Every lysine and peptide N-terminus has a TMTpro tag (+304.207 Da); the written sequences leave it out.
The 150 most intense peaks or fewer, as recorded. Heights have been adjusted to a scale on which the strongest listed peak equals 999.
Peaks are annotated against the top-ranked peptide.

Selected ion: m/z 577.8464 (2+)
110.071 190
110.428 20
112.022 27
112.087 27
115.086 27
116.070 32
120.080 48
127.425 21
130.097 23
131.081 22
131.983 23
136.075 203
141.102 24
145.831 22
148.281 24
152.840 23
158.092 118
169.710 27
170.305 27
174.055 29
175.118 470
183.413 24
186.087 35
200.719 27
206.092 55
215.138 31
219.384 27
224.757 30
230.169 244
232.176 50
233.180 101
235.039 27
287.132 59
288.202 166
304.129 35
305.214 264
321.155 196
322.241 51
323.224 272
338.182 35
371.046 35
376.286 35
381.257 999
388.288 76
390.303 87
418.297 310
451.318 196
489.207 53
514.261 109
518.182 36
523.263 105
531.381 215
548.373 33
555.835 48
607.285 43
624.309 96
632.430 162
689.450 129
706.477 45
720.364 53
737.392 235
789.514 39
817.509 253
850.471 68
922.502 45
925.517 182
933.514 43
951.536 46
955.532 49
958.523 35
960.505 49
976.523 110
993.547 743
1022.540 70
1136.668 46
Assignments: 112.09 = R-NH3 immonium | 136.08 = Y immonium | 158.09 = y1-NH3 | 175.12 = y1 | 287.13 = TGQ internal | 305.21 = tag ion | 321.16 = y2-NH3 | 338.18 = y2 | 390.30 = a1 | 418.30 = b1 | 523.26 = y4 | 531.38 = b2 | 607.29 = y5-NH3 | 624.31 = y5 | 632.43 = b3 | 689.45 = b4 | 720.36 = y6-NH3 | 737.39 = y6 | 789.51 = a5 | 817.51 = b5
Proposed peptide: LLTGQYR
Confidence: secure
Modified residues: only the fixed ones; Monoisotopic mass: 1153.6780 Da; Precursor error: +0.2 ppm; Intensity explained: 39%; Bonds covered: 6 of 6; From protein: Signal recognition particle receptor subunit beta (Srprb, P47758); Protein's organism: Mus musculus; Order not shown by the fragments: none

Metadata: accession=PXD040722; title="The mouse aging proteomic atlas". Taxon: Mus musculus. The sample: strain: C57BL/6J; genotype: wild type; mixed in run: ages 6, 15, 24 and 30 months. Proteins were proteolysed with trypsin. Spectrometer: Orbitrap Fusion Lumos.